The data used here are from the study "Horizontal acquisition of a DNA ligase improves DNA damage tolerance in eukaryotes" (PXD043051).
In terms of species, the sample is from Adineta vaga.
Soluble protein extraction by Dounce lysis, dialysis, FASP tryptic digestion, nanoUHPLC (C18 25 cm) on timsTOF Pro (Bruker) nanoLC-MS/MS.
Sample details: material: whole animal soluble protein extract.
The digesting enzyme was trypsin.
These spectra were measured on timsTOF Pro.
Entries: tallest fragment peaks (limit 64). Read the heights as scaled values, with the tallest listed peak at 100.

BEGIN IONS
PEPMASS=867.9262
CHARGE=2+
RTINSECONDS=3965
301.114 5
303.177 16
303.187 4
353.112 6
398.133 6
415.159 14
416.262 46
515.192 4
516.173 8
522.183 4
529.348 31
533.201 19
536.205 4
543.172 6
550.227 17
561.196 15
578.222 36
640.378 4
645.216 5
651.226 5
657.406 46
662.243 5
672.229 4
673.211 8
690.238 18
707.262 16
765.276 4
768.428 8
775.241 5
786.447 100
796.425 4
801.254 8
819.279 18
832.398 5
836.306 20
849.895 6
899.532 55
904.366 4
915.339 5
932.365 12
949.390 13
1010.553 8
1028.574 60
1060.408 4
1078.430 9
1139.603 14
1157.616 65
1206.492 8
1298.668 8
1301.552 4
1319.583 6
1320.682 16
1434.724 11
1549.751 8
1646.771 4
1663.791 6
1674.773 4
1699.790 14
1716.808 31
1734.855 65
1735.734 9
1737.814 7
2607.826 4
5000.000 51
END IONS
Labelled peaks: 301.114 b3 | 303.177 y2 | 398.133 b4-NH3 | 415.159 b4 | 416.262 y3 | 522.183 int(DNYE) | 529.348 y4 | 550.227 a5 | 561.196 b5-NH3 | 578.222 b5 | 640.378 y5-NH3 | 657.406 y5 | 690.238 b6-NH3 | 707.262 b6 | 786.447 y6 | 819.279 b7-NH3 | 832.398 y13^2 | 836.306 b7 | 899.532 y7 | 932.365 b8-NH3 | 949.390 b8 | 1028.574 y8 | 1078.430 b9 | 1139.603 y9-H2O | 1157.616 y9 | 1206.492 b10 | 1319.583 b11 | 1320.682 y10 | 1434.724 y11 | 1549.751 y12 | 1646.771 y13-NH3 | 1663.791 y13
Peptide call: ANDNYEEIEQIIQR
Conf.: 0.99
Elemental formula: C73H115N21O28
Monoisotopic mass: 1733.8220 Da
Error: +9.1 ppm
Intensity explained: 68%
Bonds covered: 12 of 13